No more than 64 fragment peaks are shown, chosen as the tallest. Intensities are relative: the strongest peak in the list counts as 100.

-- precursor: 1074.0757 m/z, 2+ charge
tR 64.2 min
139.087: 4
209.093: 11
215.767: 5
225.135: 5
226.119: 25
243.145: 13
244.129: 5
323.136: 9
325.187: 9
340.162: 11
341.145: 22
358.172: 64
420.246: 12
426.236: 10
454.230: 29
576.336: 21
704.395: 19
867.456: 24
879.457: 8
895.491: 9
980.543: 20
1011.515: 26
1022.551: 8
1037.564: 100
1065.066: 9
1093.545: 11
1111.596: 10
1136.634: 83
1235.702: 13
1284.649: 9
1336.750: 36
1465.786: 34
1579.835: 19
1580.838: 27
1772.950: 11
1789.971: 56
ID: NKDPLNETVVGLYQK[Formyl]SSVK, probability 85%
Mods: formylation on K15
Elemental formula: C94H155N25O32
Theoretical neutral mass: 2146.1270 Da
Matched intensity: 91%
Backbone bonds with an ion: 13 of 18
From protein: Myosin-2 (Myh2, G3UW82)
Organism: Mus musculus
Measured neutral mass: 2146.137 Da
Annotation: 420.246 = y4 | 576.336 = y5 | 704.395 = y6 | 867.456 = y7 | 980.543 = y8 | 1037.564 = y9 | 1136.634 = y10 | 1235.702 = y11 | 1336.750 = y12 | 1465.786 = y13 | 1579.835 = y14 | 1789.971 = y16 | 895.491 = y16^2+ | 243.145 = b2 | 358.172 = b3 | 1011.515 = b9 | 1772.950 = y16-NH3 | 225.135 = b2-H2O | 226.119 = b2-NH3 | 340.162 = b3-H2O | 341.145 = b3-NH3 | 1093.545 = b10-NH3 | 1065.066 = parent-H2O^2+ | 244.129 = internal KD | 325.187 = internal PLN | 454.230 = internal PLNE | 1580.838 = y14 iso1

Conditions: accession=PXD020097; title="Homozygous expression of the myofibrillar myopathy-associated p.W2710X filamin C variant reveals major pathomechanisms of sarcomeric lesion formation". Sample source (organism): Mus musculus. Experimental condition: material: soleus muscle fiber sarcoplasm, laser-microdissected; extract: tryptic digest. The protease here was trypsin. Instrument: Q Exactive.